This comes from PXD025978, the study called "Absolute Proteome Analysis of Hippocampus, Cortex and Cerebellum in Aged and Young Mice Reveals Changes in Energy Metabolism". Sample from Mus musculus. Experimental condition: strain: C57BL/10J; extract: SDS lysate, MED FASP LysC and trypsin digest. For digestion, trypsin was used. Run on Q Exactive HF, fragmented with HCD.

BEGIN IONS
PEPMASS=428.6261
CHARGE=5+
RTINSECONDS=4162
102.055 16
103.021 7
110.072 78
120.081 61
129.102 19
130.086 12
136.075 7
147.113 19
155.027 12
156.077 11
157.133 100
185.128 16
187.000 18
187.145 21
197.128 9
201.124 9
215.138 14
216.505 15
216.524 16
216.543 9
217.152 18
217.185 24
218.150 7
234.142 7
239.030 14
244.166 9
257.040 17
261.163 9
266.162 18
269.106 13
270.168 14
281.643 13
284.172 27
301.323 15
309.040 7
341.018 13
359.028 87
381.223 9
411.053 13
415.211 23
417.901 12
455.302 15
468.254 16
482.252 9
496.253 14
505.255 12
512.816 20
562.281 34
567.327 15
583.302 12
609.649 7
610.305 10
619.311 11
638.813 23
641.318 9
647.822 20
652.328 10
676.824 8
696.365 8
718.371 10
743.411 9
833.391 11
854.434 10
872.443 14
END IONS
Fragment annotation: 147.113 -> y1; 284.172 -> y2; 415.211 -> y3; 562.281 -> y4; 281.643 -> y4++; 718.371 -> y6; 833.391 -> y7; 652.328 -> y17+++; 185.128 -> b2; 619.311 -> b17+++; 129.102 -> y1-H2O; 130.086 -> y1-NH3; 266.162 -> y2-H2O; 676.824 -> y12-H2O++; 854.434 -> b16-NH3++; 157.133 -> a2; 102.055 -> imm(E); 110.072 -> imm(H); 120.081 -> imm(F)
Proposed peptides: {"AIEIRSVETGHLDGVFMHK": "fairly confident, 90%"}
Elemental formula: C94H151N27O28S
Theoretical neutral mass: 2138.0943 Da
Precursor error: -0.1 ppm
Explained intensity: 43%
Backbone bonds with an ion: 7 of 18
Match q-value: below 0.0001
Precursor neutral mass: 2138.094 Da